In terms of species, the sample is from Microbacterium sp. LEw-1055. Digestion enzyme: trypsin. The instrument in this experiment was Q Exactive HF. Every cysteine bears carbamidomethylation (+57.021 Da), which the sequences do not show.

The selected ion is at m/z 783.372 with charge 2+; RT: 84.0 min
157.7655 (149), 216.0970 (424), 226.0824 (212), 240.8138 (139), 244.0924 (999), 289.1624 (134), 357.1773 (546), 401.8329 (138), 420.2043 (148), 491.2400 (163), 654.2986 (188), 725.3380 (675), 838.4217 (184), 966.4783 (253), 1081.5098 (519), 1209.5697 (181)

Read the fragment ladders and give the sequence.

The uncharged mass of the precursor at m/z 783.372 (2+) is 1564.729 Da.

y ladder, starting at 19.018 for water plus a proton, read from the C-terminus:
y? 289.1624: +270.1446 = possibly N + R
y? 420.2043: +131.0419 = M
y? 491.2400: +71.0357 = A
y? 654.2986: +163.0586 = Y
y? 725.3380: +71.0394 = A
y? 838.4217: +113.0837 = L/I
y? 966.4783: +128.0566 = Q
y? 1081.5098: +115.0315 = D
y? 1209.5697: +128.0599 = Q
Remainder from the last y ion to MH+: 356.17 = a gap (residues unknown)

For the b series, read from the N-terminus and start from a proton (1.007):
b2 244.0924: +243.0851 = possibly D + Q, or E + N, or G + W
b3 357.1773: +113.0849 = L/I

What the steps support is [243.0851]LQDQLAYAM[270.1446]; they leave the rest open. L stands for leucine or isoleucine, which have the same mass.

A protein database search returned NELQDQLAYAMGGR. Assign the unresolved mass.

243.0851: NE, 243.086 by calculation
270.1446: GGR, 270.144 by calculation
Total: 1564.730 Da calculated, 1564.729 Da from the precursor.

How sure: very high
Annotation: 216.0970 -> a2 | 226.0824 -> b2-H2O | 244.0924 -> b2 | 289.1624 -> y3 | 357.1773 -> b3 | 420.2043 -> y4 | 491.2400 -> y5 | 654.2986 -> y6 | 725.3380 -> y7 | 838.4217 -> y8 | 966.4783 -> y9 | 1081.5098 -> y10 | 1209.5697 -> y11